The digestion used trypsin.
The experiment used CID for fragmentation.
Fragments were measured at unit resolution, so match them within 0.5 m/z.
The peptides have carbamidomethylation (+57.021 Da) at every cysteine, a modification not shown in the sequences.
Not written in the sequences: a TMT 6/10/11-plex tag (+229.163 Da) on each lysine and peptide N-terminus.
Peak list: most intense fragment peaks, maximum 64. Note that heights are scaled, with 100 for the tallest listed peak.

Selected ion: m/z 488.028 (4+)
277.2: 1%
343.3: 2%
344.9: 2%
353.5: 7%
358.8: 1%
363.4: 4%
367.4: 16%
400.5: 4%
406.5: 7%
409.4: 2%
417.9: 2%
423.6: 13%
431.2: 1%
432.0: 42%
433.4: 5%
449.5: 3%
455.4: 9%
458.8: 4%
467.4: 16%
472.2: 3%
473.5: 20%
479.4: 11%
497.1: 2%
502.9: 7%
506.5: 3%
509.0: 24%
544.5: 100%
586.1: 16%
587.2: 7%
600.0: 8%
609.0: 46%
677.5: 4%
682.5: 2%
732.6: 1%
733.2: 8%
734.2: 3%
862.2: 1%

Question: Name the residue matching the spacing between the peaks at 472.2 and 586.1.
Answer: Gap: 113.9 | Match: asparagine (N) | Residue mass: 114.0

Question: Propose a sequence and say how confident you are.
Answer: LENFEAAVHLYGK
Certainty: confident, 99%

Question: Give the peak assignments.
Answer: 433.4: y2; 423.6: y5^2; 473.5: y6^2; 509.0: y7^2; 544.5: y8^2; 609.0: y9^2; 455.4: y10^3; 472.2: b2; 586.1: b3; 733.2: b4; 432.0: b5^2; 467.4: b6^2; 677.5: b10^2; 587.2: b3 13C; 734.2: b4 13C

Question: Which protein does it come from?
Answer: Small glutamine-rich tetratricopeptide repeat-containing protein alpha (Sgta, Q8BJU0), residues 105 to 117.

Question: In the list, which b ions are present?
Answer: b2, b3, b4, b5, b6 and b10.

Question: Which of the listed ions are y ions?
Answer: y2, y5, y6, y7, y8, y9 and y10.